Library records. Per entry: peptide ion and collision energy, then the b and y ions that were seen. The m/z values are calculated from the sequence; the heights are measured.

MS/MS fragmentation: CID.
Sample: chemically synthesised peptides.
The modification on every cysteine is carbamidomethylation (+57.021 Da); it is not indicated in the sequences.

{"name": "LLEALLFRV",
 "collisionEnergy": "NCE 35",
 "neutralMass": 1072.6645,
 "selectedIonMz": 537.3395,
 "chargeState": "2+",
 "moz": [227.175,274.187,356.218,421.256,424.255,427.255,478.800,480.797,647.424,653.423,718.461,800.492,847.504,956.593],
 "RelativeIntensity": [11,8,5,29,2,10,100,1,12,18,11,5,25,6],
 "annotation": ["b2","y2","b3","y3","y7 2+","b4","b8 2+","y8 2+","y5","b6","y6","b7","y7","b8"]}

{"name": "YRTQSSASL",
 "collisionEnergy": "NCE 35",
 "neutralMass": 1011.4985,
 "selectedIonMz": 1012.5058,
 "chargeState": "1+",
 "moz": [320.172,377.203,421.219,464.235,549.278,592.294,636.310,693.341,723.342,794.379,849.442,881.411],
 "RelativeIntensity": [22,8,29,3,22,6,24,17,29,49,16,100],
 "annotation": ["b2","y4","b3","y5","b4","y6","b5","y7","b6","b7","y8","b8"]}

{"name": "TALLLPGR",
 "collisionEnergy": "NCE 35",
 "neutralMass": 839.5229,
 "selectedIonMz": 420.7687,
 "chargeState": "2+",
 "moz": [173.092,175.119,286.176,329.193,334.726,370.245,399.260,442.277,512.344,555.361,668.445],
 "RelativeIntensity": [29,11,48,67,55,2,64,100,40,67,56],
 "annotation": ["b2","y1","b3","y3","y6 2+","y7 2+","b4","y4","b5","y5","y6"]}

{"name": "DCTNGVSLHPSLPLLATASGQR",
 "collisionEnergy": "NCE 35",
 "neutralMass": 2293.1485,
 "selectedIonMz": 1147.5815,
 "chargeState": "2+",
 "moz": [447.231,548.177,607.349,619.316,641.298,647.245,655.875,690.353,734.277,802.909,803.437,824.462,838.427,847.361,873.997,902.507,916.521,959.529,967.986,984.420,996.496,1010.053,1013.574,1060.526,1081.473,1090.068,1126.658,1168.505,1213.690,1281.589,1310.743,1447.802,1491.726,1560.886,1604.810,1647.918,1675.847],
 "RelativeIntensity": [2,1,1,3,1,2,2,4,1,1,3,5,2,3,2,3,2,3,4,35,2,2,26,2,8,20,9,3,5,12,100,23,3,3,2,6,2],
 "annotation": ["y4","b5","y12 2+","y6","b12 2+","b6","y13 2+","y7","b7","b15 2+","y8","y16 2+","b16 2+","b8","y17 2+","y18 2+","y9","y19 2+","b19 2+","b9","b20 2+","y20 2+","y10","b21 2+","b10","y21 2+","y11","b11","y12","b12","y13","y14","b14","y15","b15","y16","b16"]}

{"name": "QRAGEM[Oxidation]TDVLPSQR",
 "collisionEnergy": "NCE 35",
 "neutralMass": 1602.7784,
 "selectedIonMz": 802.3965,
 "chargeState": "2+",
 "moz": [487.262,542.268,600.346,699.415,738.367,905.378,1062.525,1117.531,1319.626,1429.674],
 "RelativeIntensity": [18,9,9,100,9,36,9,14,5,5],
 "annotation": ["y4","b5","y5","y6","y13 2+","b8","y9","b10","y12","b13"]}

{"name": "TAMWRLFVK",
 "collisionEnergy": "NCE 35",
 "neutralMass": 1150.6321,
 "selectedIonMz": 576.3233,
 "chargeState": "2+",
 "moz": [173.092,246.181,304.133,393.250,424.761,453.736,490.212,503.271,506.334,525.799,646.313,662.435,759.397,848.514,906.465,979.555,1005.534],
 "RelativeIntensity": [4,15,3,10,6,4,74,2,10,20,18,17,15,33,63,36,100],
 "annotation": ["b2","y2","b3","y3","y6 2+","b7 2+","b4","b8 2+","y4","y8 2+","b5","y5","b6","y6","b7","y7","b8"]}

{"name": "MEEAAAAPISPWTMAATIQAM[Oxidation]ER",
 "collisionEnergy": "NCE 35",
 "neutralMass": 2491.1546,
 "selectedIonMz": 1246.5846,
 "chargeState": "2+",
 "moz": [390.133,451.197,522.234,532.207,603.244,650.293,674.281,761.363,763.377,771.334,864.424,884.418,909.948,935.461,945.466,971.450,980.985,1006.499,1016.503,1052.022,1068.503,1116.543,1137.539,1181.064,1238.587,1355.630,1424.666,1486.671,1521.719,1557.708,1608.751,1628.745,1721.835,1729.792,1818.888,1842.876,1889.925,1960.962],
 "RelativeIntensity": [1,1,4,2,7,11,27,1,7,2,14,8,11,11,13,10,2,12,4,2,1,4,7,3,2,2,3,4,38,4,31,5,1,3,100,4,10,3],
 "annotation": ["b3","y3","y4","b5","b6","y5","b7","y13 2+","y6","b8","y7","b9","y16 2+","y8","y17 2+","b10","y18 2+","y9","y19 2+","y20 2+","b11","y21 2+","y10","y22 2+","y11","b13","y12","b14","y13","b15","y14","b16","y15","b17","y16","b18","y17","y18"]}